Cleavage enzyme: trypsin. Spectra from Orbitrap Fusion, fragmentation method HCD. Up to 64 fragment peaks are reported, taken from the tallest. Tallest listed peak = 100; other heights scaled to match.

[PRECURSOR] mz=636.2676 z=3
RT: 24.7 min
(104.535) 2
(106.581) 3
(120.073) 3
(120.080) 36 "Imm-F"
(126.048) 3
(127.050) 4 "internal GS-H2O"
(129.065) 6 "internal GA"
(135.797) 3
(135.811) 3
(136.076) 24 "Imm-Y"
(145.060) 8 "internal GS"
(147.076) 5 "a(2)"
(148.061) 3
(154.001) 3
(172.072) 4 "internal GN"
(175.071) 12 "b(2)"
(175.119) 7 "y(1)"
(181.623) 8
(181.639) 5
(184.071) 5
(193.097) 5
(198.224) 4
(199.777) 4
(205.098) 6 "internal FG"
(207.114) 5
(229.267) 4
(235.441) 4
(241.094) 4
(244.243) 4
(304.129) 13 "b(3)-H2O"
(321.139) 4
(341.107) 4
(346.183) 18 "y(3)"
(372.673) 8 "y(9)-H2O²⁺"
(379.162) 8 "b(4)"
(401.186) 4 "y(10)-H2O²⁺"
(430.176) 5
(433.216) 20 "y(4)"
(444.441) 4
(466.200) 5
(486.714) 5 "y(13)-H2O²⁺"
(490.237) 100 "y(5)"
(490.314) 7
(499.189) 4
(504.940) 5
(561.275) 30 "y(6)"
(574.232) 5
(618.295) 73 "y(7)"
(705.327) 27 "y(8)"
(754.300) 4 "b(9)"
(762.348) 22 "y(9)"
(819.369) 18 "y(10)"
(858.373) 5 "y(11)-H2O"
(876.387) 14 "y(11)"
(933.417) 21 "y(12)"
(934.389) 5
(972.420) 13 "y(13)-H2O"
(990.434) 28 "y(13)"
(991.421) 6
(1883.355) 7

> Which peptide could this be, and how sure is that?
SSFGSSGSGYGGGGGSGAGSGNR (0.99)

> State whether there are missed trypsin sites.
Missed cleavages: none.